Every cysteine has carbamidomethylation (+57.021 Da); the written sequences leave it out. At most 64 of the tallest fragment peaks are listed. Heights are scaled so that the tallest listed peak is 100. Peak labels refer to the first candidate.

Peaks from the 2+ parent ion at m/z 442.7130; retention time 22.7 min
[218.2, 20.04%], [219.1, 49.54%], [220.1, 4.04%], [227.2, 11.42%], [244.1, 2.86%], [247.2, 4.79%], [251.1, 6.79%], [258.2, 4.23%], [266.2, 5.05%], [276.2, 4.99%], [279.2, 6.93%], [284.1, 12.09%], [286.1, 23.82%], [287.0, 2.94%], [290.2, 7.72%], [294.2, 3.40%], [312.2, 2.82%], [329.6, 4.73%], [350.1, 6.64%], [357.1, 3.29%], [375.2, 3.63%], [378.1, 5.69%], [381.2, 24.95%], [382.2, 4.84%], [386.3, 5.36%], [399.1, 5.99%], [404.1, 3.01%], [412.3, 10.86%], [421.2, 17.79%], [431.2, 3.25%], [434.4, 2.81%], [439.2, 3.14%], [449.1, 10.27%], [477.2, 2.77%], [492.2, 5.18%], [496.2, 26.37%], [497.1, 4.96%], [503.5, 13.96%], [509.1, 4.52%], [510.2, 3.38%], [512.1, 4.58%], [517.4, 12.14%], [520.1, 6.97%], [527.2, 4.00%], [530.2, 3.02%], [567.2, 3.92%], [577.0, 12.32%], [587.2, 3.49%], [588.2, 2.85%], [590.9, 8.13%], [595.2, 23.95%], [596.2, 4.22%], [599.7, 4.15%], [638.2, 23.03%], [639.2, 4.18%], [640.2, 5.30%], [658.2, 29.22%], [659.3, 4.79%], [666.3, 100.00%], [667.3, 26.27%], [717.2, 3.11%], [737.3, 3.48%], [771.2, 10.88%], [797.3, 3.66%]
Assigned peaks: y2 +AK 218.2 | y3 +Y 381.2 | y4 +D 496.2 | y5 +V 595.2 | y6 +A 666.3 | y7 +M 797.3 | b2 +SM 219.1 | b3 +A 290.2 | y3 isotope 382.2 | y4 isotope 497.1 | y5 isotope 596.2
Matches:
1) SMAVDYAK 0.99
PTMs: none
Chemical formula: C38H61N9O13S
Calculated mass: 883.4110 Da
Mass error: +0.6 ppm
Intensity explained: 41%
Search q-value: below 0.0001
Residues the ladder does not order: A7-K8

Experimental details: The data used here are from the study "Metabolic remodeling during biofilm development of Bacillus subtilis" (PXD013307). This one is from Bacillus subtilis subsp. subtilis NCIB 3610 = ATCC 6051 = DSM 10. Experimental condition: strain: NCIB 3610; material: pellicle biofilm cells; time: 28 h. The proteins had been digested by trypsin. The fragments were produced by HCD. Fragment m/z values are accurate only to about 0.5.